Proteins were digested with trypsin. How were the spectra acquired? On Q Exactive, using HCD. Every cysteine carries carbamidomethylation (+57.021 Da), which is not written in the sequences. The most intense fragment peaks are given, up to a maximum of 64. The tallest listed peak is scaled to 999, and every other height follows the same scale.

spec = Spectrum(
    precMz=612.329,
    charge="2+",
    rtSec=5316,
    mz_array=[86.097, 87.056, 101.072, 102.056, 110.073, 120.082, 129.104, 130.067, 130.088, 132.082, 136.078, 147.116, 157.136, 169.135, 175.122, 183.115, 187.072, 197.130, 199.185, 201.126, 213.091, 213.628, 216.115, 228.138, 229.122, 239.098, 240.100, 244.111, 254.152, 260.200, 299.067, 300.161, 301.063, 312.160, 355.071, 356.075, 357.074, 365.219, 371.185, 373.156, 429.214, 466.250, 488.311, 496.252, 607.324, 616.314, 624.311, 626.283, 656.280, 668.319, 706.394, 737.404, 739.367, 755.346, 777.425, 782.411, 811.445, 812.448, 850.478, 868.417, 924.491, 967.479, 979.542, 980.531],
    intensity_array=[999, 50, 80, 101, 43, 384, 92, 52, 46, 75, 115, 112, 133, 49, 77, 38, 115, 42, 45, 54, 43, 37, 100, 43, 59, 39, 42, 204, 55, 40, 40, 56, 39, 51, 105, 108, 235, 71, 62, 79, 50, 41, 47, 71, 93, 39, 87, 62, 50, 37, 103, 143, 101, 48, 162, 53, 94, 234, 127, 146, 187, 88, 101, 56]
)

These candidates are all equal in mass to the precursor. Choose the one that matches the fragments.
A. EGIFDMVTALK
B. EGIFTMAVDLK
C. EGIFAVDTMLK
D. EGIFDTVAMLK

EGIFAVDTMLK, candidate C. Matches (b and y ions) = 5 for A, 5 for B, 7 for C and 5 for D.

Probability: 99%
Peak identities:
- 86.097: L/I immonium
- 102.056: a1
- 120.082: F immonium
- 129.104: y1-H2O
- 130.088: y1-NH3
- 147.116: y1
- 187.072: b2
- 260.200: y2
- 300.161: b3
- 429.214: b4-H2O
- 607.324: y5
- 706.394: y6
- 777.425: y7
- 924.491: y8